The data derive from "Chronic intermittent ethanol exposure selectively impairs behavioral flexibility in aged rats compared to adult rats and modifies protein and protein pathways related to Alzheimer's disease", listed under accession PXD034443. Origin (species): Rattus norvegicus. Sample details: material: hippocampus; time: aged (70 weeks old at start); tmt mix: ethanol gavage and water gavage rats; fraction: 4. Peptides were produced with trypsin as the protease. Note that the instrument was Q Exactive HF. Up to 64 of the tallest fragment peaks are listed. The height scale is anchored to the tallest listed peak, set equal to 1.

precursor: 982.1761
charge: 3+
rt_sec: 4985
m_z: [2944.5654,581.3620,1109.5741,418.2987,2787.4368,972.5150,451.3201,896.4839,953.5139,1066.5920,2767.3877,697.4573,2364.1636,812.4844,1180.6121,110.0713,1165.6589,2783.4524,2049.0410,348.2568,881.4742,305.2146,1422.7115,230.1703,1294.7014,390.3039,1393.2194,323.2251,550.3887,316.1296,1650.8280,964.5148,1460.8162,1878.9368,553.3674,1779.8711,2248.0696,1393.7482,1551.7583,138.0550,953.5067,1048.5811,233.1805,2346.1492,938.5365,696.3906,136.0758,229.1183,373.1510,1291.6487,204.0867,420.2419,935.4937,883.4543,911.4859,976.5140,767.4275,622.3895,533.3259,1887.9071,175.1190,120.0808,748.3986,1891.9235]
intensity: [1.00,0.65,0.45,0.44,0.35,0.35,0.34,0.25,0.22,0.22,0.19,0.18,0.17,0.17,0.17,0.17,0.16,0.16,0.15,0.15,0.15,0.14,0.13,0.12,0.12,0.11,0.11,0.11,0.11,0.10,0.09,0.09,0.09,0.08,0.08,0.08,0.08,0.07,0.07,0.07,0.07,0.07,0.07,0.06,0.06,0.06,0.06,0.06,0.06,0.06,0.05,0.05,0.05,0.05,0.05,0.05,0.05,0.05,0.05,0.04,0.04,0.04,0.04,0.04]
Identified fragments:
451.3201,y1 +K(tmtpro)
550.3887,y2 +V
697.4573,y3 +F
812.4844,y4 +D
972.5150,y5 +C(cam)
1109.5741,y6 +H
1180.6121,y7 +A
1422.7115,y9 +NQ
1551.7583,y10 +E
1650.8280,y11 +V
1779.8711,y12 +E
1878.9368,y13 +V
2049.0410,y15 +GI
2364.1636,y17 +PW(diox)
418.2987,b1 +(tmtpro)-L
581.3620,b2 +Y
896.4839,b4 +PW(diox)
953.5067,b5 +G
1066.5920,b6 +I
1165.6589,b7 +V
1294.7014,b8 +E
2248.0696,b16
1291.6487,y8-NH3
2346.1492,y17-H2O
935.4937,b5-H2O
1048.5811,b6-H2O
390.3039,a1
553.3674,a2
229.1183,internal VE
316.1296,internal PW(diox)
373.1510,internal PW(diox)G
110.0713,imm H
120.0808,imm F
136.0758,imm Y
305.2146,tag ion
Top candidate: (tmtpro)-LYPW(diox)GIVEVENQAHC(cam)DFVK(tmtpro), 0.90
Chemical formula: C122[13C]14H204N28[15N]4O38S; Precursor mass error: -0.7 ppm; Explained intensity: 61%; Backbone bonds with an ion: 16 of 18; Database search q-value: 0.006; Measured neutral mass: 2943.506 Da